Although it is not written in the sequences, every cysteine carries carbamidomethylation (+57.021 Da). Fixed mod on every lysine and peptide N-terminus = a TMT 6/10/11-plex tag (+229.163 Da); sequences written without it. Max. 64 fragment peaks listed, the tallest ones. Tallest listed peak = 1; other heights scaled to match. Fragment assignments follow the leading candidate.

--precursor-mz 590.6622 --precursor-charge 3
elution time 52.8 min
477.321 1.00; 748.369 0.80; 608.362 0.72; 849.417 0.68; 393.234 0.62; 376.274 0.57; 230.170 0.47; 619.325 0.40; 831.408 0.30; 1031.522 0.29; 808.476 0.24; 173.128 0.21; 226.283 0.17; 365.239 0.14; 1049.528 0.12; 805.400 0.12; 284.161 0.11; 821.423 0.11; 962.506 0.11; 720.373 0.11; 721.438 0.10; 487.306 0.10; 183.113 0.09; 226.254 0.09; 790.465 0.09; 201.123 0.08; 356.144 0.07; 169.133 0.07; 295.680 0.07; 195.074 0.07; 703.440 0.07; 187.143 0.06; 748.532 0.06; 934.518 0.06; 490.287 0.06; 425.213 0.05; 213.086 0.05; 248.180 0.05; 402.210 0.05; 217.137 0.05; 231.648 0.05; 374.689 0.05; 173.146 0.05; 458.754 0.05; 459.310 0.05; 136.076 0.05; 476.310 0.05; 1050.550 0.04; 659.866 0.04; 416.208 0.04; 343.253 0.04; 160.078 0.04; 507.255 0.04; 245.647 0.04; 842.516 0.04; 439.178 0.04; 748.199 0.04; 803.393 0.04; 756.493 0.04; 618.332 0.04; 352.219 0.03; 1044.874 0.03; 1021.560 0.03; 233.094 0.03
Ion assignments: {"y1 +K": 376.274, "y2 +T": 477.321, "y3 +M": 608.362, "y4 +L": 721.438, "y5 +S": 808.476, "b1 +Y": 393.234, "b2 +P": 490.287, "b3 +E": 619.325, "b4 +E": 748.369, "b5 +T": 849.417, "b6 +L": 962.506, "b7 +S": 1049.528, "y2-H2O": 459.310, "y3-H2O^2": 295.680, "y4-H2O": 703.440, "y4-H2O^2": 352.219, "y5-H2O": 790.465, "b5-H2O": 831.408, "b7-H2O": 1031.522, "a1": 365.239, "a4": 720.373, "a5": 821.423, "internal-LS-CO": 173.128, "internal-LS-H2O": 183.113, "internal-LS": 201.123, "internal-MT": 233.094, "internal-PEE": 356.144, "imm(Y)": 136.076, "tag ion": 230.170}
Candidates, best first: {"YPEETLSLMTK": "99%"}
Modified residues: only the fixed ones
Formula: C74[13C]8H134N14[15N]2O24S
Organism: Homo sapiens
Observed mass: 1768.965 Da

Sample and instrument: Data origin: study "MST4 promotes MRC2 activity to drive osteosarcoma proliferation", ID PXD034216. Sample source (organism): Homo sapiens. The peptides come from proteins digested with trypsin. Mass spectrometer Orbitrap Fusion, fragmentation HCD.